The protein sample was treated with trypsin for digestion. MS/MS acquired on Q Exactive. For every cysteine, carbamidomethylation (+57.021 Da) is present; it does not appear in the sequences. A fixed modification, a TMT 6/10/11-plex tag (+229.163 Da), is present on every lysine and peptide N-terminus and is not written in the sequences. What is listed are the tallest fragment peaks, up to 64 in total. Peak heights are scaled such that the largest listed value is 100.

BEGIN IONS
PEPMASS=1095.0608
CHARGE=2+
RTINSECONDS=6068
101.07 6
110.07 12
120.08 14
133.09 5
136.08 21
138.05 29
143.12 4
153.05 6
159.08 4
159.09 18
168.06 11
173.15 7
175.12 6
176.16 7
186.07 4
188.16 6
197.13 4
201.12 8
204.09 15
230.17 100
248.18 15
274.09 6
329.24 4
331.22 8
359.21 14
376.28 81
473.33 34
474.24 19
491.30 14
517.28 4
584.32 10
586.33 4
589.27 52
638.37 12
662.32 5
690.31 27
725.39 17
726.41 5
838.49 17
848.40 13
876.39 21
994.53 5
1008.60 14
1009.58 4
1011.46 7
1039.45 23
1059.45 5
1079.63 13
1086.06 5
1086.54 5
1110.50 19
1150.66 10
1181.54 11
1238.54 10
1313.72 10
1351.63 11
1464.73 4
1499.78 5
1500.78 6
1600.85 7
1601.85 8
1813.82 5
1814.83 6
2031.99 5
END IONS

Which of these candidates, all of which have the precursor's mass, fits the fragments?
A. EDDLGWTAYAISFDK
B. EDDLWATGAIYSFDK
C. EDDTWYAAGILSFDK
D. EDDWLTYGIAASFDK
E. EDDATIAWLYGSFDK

Answer: C
Matched b and y fragment ions: 12 for A, 10 for B, 23 for C, 10 for D and 10 for E.

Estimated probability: 0.99
Interpreted peaks: 120.08 (imm. F); 136.08 (imm. Y); 159.09 (imm. W); 201.12 (int. LS); 230.17 (cleaved tag); 331.22 (a1); 359.21 (b1); 376.28 (y1); 474.24 (b2); 491.30 (y2); 589.27 (b3); 638.37 (y3); 662.32 (a4); 690.31 (b4); 725.39 (y4); 838.49 (y5); 876.39 (b5); 1008.60 (y7); 1011.46 (a6); 1039.45 (b6); 1079.63 (y8); 1086.06 (prec-H2O(2+)); 1086.54 (prec-NH3(2+)); 1110.50 (b7); 1150.66 (y9); 1181.54 (b8); 1238.54 (b9); 1313.72 (y10); 1351.63 (b10); 1464.73 (b11); 1499.78 (y11); 1500.78 (y11+i); 1600.85 (y12); 1601.85 (y12+i); 1813.82 (b14); 1814.83 (b14+i)